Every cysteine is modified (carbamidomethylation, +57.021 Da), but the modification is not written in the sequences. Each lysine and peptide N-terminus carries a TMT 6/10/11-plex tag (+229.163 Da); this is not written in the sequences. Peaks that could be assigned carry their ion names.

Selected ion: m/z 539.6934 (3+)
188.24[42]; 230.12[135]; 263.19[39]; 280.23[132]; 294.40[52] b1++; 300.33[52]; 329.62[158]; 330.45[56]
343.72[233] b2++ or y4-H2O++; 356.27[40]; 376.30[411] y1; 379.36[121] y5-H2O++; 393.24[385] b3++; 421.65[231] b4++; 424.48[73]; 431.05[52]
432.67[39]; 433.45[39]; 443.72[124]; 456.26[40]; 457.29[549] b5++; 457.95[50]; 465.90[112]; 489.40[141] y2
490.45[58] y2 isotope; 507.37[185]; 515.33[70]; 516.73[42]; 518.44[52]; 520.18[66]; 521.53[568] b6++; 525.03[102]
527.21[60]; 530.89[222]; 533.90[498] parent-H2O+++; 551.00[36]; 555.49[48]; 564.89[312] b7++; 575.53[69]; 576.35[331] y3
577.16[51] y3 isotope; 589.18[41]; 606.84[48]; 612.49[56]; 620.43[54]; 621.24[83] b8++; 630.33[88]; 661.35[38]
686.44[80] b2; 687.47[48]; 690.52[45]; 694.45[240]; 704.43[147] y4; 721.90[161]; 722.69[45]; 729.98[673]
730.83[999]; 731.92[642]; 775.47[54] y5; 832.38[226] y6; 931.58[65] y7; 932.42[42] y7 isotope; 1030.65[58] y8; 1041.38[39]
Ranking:
1) KVVGAQSLK	firm
Mods: only the fixed ones
Chemical formula: C65[13C]12H136N15[15N]3O18
Calculated monoisotopic mass: 1616.0594 Da
Bonds covered: 8 of 8
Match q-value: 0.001
Neutral mass: 1616.058 Da
Termini: one end was not made by the enzyme
Order not fixed by the main ion series: none

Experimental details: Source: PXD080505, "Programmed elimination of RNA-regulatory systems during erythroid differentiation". Organisms in this study: Homo sapiens and Mus musculus. The sample: material: sorted blood reticulocytes; method: TMT multiplexed, SPS-MS3 with FAIMS; fraction: BPRP fraction 08. Digestion of the proteins employed trypsin. Spectra were acquired by CID fragmentation. Expect fragment mass errors of up to 0.5 m/z.